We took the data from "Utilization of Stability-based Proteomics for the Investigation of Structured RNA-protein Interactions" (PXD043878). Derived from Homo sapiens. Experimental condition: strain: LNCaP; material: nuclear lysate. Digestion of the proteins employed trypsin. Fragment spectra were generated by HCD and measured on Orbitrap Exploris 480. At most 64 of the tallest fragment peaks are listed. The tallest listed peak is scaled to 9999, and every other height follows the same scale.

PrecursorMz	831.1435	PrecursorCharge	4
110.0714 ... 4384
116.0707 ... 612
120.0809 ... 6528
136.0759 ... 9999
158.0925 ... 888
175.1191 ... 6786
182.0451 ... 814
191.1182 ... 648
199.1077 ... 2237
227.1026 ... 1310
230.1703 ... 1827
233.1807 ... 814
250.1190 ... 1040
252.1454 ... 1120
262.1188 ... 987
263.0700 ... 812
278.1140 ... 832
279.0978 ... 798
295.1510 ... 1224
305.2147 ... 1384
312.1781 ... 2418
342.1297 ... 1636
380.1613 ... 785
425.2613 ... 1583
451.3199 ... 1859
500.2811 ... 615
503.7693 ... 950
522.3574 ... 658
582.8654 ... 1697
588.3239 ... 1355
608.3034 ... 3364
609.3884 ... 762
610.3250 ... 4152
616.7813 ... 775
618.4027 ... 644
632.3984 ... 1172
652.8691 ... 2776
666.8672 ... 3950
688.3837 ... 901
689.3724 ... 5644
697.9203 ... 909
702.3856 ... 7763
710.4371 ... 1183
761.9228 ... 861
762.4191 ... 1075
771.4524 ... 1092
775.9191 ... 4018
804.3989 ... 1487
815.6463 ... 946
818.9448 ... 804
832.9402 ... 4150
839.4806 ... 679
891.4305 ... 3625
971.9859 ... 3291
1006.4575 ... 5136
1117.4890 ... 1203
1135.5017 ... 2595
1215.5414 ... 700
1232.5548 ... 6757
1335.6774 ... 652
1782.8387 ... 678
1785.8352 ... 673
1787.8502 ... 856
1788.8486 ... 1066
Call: [TMTpro]-GMDIERVNIAFNYDM[Oxidation]PEDSDTYLHR [99%]
Calculated monoisotopic mass: 3320.5403 Da
Mass error: +1.4 ppm
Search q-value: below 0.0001
Source protein: Spliceosome RNA helicase DDX39B (DDX39B, Q13838)
Residues: 350-374
Stretches of unproven order: G1-D3, I4-R6, V7-N8, Y13-D14
Annotated peaks: 110.0714 [immonium H], 120.0809 [immonium F], 136.0759 [immonium Y], 158.0925 [y1-NH3], 175.1191 [y1], 199.1077 [int(PE-CO)], 227.1026 [int(PE)], 250.1190 [int(NY-CO)], 262.1188 [int(FN)], 263.0700 [int(DM[Oxidation])], 278.1140 [int(NY)], 279.0978 [int(YD)], 295.1510 [y2-NH3], 305.2147 [cleaved tag], 312.1781 [y2], 342.1297 [int(PED)], 425.2613 [y3], 503.7693 [b6 2+], 588.3239 [y4], 608.3034 [b3], 610.3250 [b8 2+], 616.7813 [y10 2+], 666.8672 [b9 2+], 689.3724 [y5], 702.3856 [b10 2+], 775.9191 [b11 2+], 804.3989 [y6], 832.9402 [b12 2+], 891.4305 [y7], 971.9859 [b14 2+], 1006.4575 [y8], 1117.4890 [y9-H2O], 1135.5017 [y9], 1232.5548 [y10]